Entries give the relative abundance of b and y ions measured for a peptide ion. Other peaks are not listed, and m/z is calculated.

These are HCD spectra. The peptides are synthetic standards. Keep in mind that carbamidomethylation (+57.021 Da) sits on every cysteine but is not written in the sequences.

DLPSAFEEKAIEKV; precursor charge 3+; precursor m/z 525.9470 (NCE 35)
674.3614   10000 "y12 2+"
625.8350   6030 "y11 2+"
229.1183   3938 "b2"
246.1812   3782 "y2"
118.0863   2365 "y1"
559.3450   2169 "y5"
582.3190   2157 "y10 2+"
375.2238   1794 "y3"
546.8004   1616 "y9 2+"
945.5251   1577 "y8"
816.4825   1285 "y7"
1092.5935   1283 "y9"
687.4399   1151 "y6"
1250.6627   1065 "y11"
488.3079   1017 "y4"
1163.6306   947 "y10"
408.7449   660 "y7 2+"
473.2662   605 "y8 2+"
326.1711   478 "b3"
344.2236   458 "y6 2+"

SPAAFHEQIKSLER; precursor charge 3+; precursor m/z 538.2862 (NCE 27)
714.8834   10000 "y12 2+"
679.3647   5877 "y11 2+"
643.8462   4713 "y10 2+"
570.3120   2971 "y9 2+"
185.0921   1842 "b2"
504.2776   1550 "y4"
256.1292   1472 "b3"
763.4097   1024 "y13 2+"
632.3726   876 "y5"
327.1663   843 "b4"
175.1190   471 "y1"
501.7826   462 "y8 2+"
1002.5579   432 "y8"
981.4789   423 "b9"
873.5153   360 "y7"
434.7010   358 "b8 2+"
745.4567   335 "y6"
868.3948   280 "b8"
316.6899   277 "y5 2+"
474.2347   257 "b5"
437.2613   185 "y7 2+"
719.8699   179 "b13 2+"
611.2936   163 "b6"
491.2431   120 "b9 2+"
417.2456   78 "y3"
555.2905   74 "b10 2+"
740.3362   73 "b7"
304.1616   72 "y2"
373.2320   71 "y6 2+"
370.6718   51 "b7 2+"
598.8066   44 "b11 2+"

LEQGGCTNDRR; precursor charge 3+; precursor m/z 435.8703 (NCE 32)
532.2385   10000 "y9 2+"
596.7598   7681 "y10 2+"
468.2092   7305 "y8 2+"
175.1190   5127 "y1"
331.2201   3149 "y2"
439.6985   1517 "y7 2+"